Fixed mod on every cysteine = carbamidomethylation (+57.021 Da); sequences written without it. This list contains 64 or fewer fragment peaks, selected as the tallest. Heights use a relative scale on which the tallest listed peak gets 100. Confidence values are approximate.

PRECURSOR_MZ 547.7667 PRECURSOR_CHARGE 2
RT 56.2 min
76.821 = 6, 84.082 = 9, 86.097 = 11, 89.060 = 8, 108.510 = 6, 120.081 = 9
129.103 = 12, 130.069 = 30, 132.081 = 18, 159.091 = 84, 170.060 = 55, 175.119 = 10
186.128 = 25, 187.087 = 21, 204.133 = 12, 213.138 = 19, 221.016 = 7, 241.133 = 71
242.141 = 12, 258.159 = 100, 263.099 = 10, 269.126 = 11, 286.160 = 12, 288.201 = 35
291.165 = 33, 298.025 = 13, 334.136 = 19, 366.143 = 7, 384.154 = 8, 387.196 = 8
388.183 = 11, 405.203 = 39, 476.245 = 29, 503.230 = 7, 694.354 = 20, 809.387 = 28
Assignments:
204.13 → y2
291.17 → y3
405.20 → y4
476.25 → y5
694.35 → y7
809.39 → y8
286.16 → b2
129.10 → y1-H2O
387.20 → y4-H2O
388.18 → y4-NH3
258.16 → a2
263.10 → internal DF
334.14 → internal DFA
84.08 → imm. K-NH3
120.08 → imm. F
159.09 → imm. W
Possible peptides:
1) WVDFAANSGK (firm, 99%)
Modified residues: none; Chemical formula: C50H71N13O15; Calculated monoisotopic mass: 1093.5193 Da; Explained intensity: 54%; Taxon: Streptococcus pneumoniae; Measured neutral mass: 1093.519 Da

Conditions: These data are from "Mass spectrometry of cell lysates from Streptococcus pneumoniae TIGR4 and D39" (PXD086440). Organisms in this study: Streptococcus pneumoniae TIGR4 and Streptococcus pneumoniae D39. Proteins were proteolysed with trypsin. The measurements were made on Q Exactive HF.